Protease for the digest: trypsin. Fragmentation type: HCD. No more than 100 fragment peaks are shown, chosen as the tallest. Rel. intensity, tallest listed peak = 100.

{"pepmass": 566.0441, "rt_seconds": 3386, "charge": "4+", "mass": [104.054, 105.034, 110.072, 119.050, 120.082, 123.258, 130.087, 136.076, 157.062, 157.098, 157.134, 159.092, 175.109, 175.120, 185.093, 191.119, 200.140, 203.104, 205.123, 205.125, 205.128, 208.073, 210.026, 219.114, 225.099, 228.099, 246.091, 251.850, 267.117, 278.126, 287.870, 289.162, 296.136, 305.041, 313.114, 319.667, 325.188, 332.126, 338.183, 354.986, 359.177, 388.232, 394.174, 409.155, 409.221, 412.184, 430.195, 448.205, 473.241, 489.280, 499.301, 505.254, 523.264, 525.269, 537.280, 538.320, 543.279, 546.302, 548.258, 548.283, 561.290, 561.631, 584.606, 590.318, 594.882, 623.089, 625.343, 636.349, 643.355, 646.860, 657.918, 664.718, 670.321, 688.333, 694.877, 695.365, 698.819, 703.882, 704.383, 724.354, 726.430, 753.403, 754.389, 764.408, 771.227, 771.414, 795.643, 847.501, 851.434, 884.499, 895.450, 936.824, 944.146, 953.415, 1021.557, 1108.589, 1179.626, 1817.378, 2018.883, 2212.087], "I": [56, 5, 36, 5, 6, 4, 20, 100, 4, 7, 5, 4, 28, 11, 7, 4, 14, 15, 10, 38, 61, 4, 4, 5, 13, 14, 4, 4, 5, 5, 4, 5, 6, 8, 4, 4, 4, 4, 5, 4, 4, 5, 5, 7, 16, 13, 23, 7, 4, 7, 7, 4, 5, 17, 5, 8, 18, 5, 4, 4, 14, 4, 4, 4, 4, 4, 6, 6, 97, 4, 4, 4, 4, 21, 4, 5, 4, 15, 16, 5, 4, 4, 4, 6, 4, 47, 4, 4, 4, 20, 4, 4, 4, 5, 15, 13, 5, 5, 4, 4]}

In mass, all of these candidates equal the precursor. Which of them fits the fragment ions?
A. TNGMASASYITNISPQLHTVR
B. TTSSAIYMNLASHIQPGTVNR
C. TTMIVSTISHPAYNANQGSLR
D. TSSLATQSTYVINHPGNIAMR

Option B: TTSSAIYMNLASHIQPGTVNR. b and y ions matched to peaks: 2 for A, 18 for B, 4 for C and 4 for D.

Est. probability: 0.99
Fragment assignments:
104.054 → immonium M
110.072 → immonium H
136.076 → immonium Y
175.109 → a2
175.120 → y1
185.093 → b2-H2O
203.104 → b2
225.099 → internal SH
246.091 → internal MN
278.126 → internal ASH-H2O
289.162 → y2
296.136 → internal ASH
338.183 → internal SHI
359.177 → internal MNL
388.232 → y3
409.155 → internal YMN
409.221 → internal LASH
430.195 → b5-H2O
448.205 → b5
489.280 → y4
543.279 → b6-H2O
546.302 → y5
561.290 → b6
590.318 → y11^2
625.343 → y6-H2O
643.355 → y6
646.860 → y12^2
694.877 → y13-H2O^2
695.365 → y13-NH3^2
703.882 → y13^2
704.383 → y13^2 iso1
724.354 → b7
753.403 → y7-H2O
754.389 → y7-NH3
771.414 → y7
884.499 → y8
1021.557 → y9
1108.589 → y10
1179.626 → y11